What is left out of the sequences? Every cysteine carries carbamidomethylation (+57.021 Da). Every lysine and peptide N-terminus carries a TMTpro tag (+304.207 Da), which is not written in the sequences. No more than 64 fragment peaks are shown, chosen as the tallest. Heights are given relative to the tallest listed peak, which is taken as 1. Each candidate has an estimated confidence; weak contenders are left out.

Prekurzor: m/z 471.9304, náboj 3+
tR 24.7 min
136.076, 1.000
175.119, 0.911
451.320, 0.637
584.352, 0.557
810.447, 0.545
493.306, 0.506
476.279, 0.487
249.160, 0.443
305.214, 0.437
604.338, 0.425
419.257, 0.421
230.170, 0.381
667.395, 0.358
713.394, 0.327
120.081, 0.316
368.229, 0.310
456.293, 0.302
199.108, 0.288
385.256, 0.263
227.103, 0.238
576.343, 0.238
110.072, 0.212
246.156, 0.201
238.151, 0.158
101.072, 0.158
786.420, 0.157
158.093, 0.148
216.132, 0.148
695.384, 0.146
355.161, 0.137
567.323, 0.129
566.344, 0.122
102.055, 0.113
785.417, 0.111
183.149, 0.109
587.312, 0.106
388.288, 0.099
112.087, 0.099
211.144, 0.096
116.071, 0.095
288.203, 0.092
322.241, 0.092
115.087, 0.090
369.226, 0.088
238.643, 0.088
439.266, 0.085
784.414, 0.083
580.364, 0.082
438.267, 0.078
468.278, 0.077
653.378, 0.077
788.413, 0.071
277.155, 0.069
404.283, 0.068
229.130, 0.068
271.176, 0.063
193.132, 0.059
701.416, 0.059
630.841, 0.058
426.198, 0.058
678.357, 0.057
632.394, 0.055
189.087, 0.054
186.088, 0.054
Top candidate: NGQPEQAPLR - near certain, 99%
Theoretical neutral mass: 1412.7697 Da
Precursor mass error: -0.2 ppm
Bonds covered: 9 of 9
Order not shown by the fragments: none
Annotated peaks:
101.072: immonium Q
102.055: immonium E
112.087: immonium R-NH3
158.093: y1-NH3+
175.119: y1+
183.149: internal PL-CO
186.088: internal GQ
193.132: y3++
199.108: internal PE-CO
211.144: internal PL
227.103: internal PE
271.176: y2-NH3+
288.203: y2+
305.214: tag ion
355.161: internal QPE
368.229: y3-NH3+
385.256: y3+
419.257: b1+
426.198: internal PEQA
439.266: y4-NH3+
456.293: y4+
476.279: b2+
567.323: y5-NH3+
576.343: a3+
584.352: y5+
587.312: b3-NH3+
604.338: b3+
695.384: y6-H2O+
713.394: y6+
810.447: y7+

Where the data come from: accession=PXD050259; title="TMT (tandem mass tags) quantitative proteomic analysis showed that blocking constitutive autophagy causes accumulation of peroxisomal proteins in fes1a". The material is from Arabidopsis thaliana. Recorded for this sample: material: seedlings; medium: MS solid medium. Digest: trypsin. Run on Q Exactive HF, fragmented with HCD.